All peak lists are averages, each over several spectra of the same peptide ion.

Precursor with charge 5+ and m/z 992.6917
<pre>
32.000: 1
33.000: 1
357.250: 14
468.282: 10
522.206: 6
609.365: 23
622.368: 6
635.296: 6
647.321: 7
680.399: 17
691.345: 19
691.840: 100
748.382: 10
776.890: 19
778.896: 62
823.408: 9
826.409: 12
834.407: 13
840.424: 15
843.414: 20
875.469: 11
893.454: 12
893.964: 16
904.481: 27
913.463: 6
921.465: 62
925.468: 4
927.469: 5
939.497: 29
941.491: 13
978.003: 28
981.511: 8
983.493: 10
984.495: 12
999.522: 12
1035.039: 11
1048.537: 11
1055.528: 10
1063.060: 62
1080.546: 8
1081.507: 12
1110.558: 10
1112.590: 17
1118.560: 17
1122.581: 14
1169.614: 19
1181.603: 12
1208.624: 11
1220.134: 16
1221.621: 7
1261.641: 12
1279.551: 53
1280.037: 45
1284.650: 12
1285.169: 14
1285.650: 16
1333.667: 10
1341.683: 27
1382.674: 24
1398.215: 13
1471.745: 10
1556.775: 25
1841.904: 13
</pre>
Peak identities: 357.250 = y(3), 622.368 = y(6), 1208.624 = y(12), 1556.775 = y(16), 778.896 = y(16)^2, 843.414 = y(17)^2, 1841.904 = y(19), 921.465 = y(19)^2, 978.003 = y(20)^2, 1063.060 = y(22)^2, 1112.590 = y(23)^2, 1169.614 = y(24)^2, 1220.134 = y(25)^2, 1284.650 = y(26)^2, 609.365 = b(6), 680.399 = b(7), 840.424 = b(8), 939.497 = b(9), 1110.558 = b(12), 1382.674 = b(15), 468.282 = y(5)-17, 834.407 = y(17)-18^2, 1333.667 = y(27)-17^2, 1285.169 = y(26)^2+i, 1285.650 = y(26)^2+2i
Interpretation: LPDAVIAC[+57.0215]VGGGSNAIGMFADFIN[+0.9840]ETNVGLIGVEPGGHGIETGEHGAPLK
Est. probability: 0.75
Competing matches: LPDAVIAC[+57.0215]VGGGSNAIGMFADFINETN[+0.9840]VGLIGVEPGGHGIETGEHGAPLK (0.10)
These differ only in where the modification sits.

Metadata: The analysed material came from Escherichia coli. The data were collected using HCD fragmentation.